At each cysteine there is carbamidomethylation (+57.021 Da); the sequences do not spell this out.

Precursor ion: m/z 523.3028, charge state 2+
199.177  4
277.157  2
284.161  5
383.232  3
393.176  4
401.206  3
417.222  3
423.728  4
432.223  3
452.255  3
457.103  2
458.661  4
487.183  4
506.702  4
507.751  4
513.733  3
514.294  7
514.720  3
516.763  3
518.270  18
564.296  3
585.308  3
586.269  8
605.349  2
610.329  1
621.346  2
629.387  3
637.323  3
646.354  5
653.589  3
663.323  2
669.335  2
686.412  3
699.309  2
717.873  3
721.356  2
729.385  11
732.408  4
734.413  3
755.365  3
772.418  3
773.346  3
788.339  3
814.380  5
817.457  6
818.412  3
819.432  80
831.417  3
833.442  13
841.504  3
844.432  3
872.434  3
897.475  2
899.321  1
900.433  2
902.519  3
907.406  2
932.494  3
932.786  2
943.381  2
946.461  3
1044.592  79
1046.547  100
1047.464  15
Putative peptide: LISK[+86.0368]TGGQR
How sure: 0.90
Mass error: -1.6 ppm | Bonds covered: 5 of 8 | Taxon: Mus musculus | Observed mass: 1044.591 Da
Fragment ions:
  819.432 y_7
  518.270 y_5
  514.294 parent-18(2+)
  732.408 y_6
  199.177 a_2
  686.412 b_6
  417.222 y_4
  629.387 b_5

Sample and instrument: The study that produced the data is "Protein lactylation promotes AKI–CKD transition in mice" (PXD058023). Sample origin: Mus musculus. Sample conditions: material: kidney. Protein digestion was performed with trypsin. Instrument: timsTOF Pro. Peaks come from MaxQuant's processed lists, in which most multiply charged fragments are given as 1+.